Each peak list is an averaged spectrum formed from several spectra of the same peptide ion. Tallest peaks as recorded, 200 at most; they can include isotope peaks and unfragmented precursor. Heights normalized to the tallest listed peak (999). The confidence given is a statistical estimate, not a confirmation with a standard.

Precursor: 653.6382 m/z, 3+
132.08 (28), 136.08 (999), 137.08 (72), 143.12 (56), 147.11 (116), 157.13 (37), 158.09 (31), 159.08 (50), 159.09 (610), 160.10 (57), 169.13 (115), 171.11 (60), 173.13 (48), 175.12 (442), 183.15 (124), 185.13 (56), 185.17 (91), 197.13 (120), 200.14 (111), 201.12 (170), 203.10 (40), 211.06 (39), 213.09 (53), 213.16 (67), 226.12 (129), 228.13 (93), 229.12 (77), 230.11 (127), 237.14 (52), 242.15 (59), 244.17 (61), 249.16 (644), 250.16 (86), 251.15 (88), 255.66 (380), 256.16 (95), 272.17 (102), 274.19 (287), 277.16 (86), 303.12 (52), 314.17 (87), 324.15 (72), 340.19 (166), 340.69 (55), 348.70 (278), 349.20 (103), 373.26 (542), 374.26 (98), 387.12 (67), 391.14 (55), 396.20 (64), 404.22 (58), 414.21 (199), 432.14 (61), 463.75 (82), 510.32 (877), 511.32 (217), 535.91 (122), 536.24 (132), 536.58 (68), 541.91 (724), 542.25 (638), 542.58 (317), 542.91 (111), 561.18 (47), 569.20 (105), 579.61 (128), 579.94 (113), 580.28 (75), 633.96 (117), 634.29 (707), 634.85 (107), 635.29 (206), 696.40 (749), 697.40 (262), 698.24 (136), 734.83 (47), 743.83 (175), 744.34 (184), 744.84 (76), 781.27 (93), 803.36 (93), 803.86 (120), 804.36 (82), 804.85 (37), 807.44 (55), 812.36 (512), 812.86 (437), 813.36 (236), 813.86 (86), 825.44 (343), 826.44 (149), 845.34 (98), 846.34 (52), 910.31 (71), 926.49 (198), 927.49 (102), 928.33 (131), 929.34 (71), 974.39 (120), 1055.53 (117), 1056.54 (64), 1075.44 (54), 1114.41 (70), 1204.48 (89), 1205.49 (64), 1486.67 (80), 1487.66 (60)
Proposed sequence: YLHC[Carbamidomethyl]NLCETEWHVVR (99%)
Modifications: carbamidomethylation on C4; Elemental formula: C86H127N25O24S2; Cleavages seen: 10 of 14; Protein: Protein FdhE (fdhE, P13024); Location: 212-226; Organism: Escherichia coli
Interpreted peaks:
| m/z | ion |
|---|---|
| 136.08 | immonium Y |
| 510.32 | y4+ |
| 696.40 | y5+ |
| 249.16 | a2+ |
| 159.09 | immonium W |
| 373.26 | y3+ |
| 175.12 | y1+ |
| 255.66 | y4++ |
| 825.44 | y6+ |
| 274.19 | y2+ |
| 348.70 | y5++ |
| 697.40 | y5+ isotope |
| 511.32 | y4+ isotope |
| 414.21 | b3+ |
| 926.49 | y7+ |
| 340.19 | y5-NH3++ |
| 826.44 | y6+ isotope |
| 1055.53 | y8+ |
| 200.14 | internal NL-CO |
| 349.20 | y5++ isotope |
| 927.49 | y7+ isotope |
| 374.26 | y3+ isotope |
| 256.16 | y4++ isotope |
| 228.13 | internal NL |
| 251.15 | internal LH |
| 250.16 | a2+ isotope |
| 277.16 | b2+ |
| 463.75 | y7++ |
| 137.08 | immonium Y isotope |
| 324.15 | internal WH |
| 396.20 | b3-H2O+ |
| 1056.54 | y8+ isotope |
| 404.22 | y6-H2O++ |
| 160.10 | immonium W isotope |
| 340.69 | y5-NH3++ isotope |
| 237.14 | internal HV |
| 158.09 | y1-NH3+ |

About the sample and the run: Taxonomy: Escherichia coli. The spectra were recorded with HCD fragmentation.